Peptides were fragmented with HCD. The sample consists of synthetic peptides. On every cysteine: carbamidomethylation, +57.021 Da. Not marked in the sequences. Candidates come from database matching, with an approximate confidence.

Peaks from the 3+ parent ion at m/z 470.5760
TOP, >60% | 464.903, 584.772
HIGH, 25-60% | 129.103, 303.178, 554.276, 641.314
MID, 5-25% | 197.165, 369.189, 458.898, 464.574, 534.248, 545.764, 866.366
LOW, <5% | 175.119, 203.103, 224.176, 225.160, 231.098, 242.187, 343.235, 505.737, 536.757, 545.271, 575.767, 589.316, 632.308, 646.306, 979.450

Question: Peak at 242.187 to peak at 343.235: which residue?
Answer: Gap 101.048: threonine (T), residue mass 101.048.

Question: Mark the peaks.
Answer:
* 175.119 = y1
* 303.178 = y2
* 369.189 = y5(2+)
* 505.737 = y8(2+)
* 534.248 = y9(2+)
* 584.772 = y10(2+)
* 641.314 = y11(2+)
* 242.187 = b2
* 343.235 = b3
* 554.276 = b10(2+)
* 575.767 = y10-H2O(2+)
* 632.308 = y11-H2O(2+)
* 224.176 = b2-H2O
* 225.160 = b2-NH3
* 545.271 = b10-H2O(2+)
* 545.764 = b10-NH3(2+)
* 464.574 = parent-H2O(3+)
* 464.903 = parent-NH3(3+)

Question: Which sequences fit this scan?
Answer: KLTGSADRYDQR
How sure: near certain, 99%